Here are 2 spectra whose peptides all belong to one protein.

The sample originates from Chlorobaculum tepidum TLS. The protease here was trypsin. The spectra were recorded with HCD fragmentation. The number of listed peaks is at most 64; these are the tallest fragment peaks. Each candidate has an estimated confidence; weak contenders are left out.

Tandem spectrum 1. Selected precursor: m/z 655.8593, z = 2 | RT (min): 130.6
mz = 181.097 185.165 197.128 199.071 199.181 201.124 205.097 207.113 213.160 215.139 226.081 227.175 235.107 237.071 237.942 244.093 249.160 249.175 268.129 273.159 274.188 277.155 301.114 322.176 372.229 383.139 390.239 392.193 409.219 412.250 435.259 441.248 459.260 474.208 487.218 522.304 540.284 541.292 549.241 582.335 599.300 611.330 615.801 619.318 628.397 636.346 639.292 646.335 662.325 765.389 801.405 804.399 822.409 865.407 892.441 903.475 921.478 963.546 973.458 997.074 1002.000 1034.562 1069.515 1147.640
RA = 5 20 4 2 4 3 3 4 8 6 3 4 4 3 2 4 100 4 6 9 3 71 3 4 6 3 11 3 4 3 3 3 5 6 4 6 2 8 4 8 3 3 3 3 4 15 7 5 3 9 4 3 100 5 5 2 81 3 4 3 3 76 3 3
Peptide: YIIVGENLSFR 0.99
Explained peaks: int(IV-CO) (185.165), int(II-CO) (199.181), int(LS) (201.124), int(SF-CO) (207.113), int(IV) (213.160), int(EN-H2O) (226.081), int(II) (227.175), int(SF) (235.107), int(EN) (244.093), a2+ (249.160), b2+ (277.155), int(GEN) (301.114), b3-H2O+ (372.229), b3+ (390.239), y3-NH3+ (392.193), y3+ (409.219), y4+ (522.304), y5-NH3+ (619.318), y5+ (636.346), y6+ (765.389), y7-H2O+ (804.399), y7+ (822.409), y8-H2O+ (903.475), y8+ (921.478), y9+ (1034.562), y10+ (1147.640)

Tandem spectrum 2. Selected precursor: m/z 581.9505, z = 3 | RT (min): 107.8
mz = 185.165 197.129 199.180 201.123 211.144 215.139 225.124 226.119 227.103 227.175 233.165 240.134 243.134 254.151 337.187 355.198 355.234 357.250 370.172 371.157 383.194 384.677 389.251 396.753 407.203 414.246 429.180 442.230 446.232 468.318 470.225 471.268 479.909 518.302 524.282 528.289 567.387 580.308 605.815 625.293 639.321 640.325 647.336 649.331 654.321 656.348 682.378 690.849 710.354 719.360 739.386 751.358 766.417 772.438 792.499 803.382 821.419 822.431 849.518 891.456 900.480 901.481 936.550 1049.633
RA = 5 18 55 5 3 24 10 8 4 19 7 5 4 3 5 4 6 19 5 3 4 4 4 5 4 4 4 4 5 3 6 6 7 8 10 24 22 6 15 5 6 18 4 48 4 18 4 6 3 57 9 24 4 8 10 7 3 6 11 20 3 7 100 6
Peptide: ELGM(ox)SYRPFEETLR 0.99
Explained peaks: a2+ (215.139), b2-H2O+ (225.124), b2+ (243.134), b4-CH4SO+ (383.194), y3+ (389.251), int(SYR) (407.203), b4-H2O+ (429.180), y7++ (446.232), b5-CH4SO+ (470.225), y8++ (524.282), y9++ (605.815), y10-H2O++ (640.325), y5+ (647.336), y10++ (649.331), y12-CH4SO++ (719.360), y12++ (751.358), y7+ (891.456)
Looks chimeric with: IISGPQPLPLK, 2+, precursor 581.86. Ions: b2+ (227.175), y3+ (357.250), y5+ (567.387), y7+ (792.499), y8+ (849.518), y9+ (936.550), y10+ (1049.633)

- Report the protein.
  Dihydroflavonol 4-reductase family (CT1931, Q8KB60).

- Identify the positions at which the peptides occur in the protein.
  YIIVGENLSFR (238-248), ELGMSYRPFEETLR (315-328).

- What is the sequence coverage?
  8% (25 of 333 residues).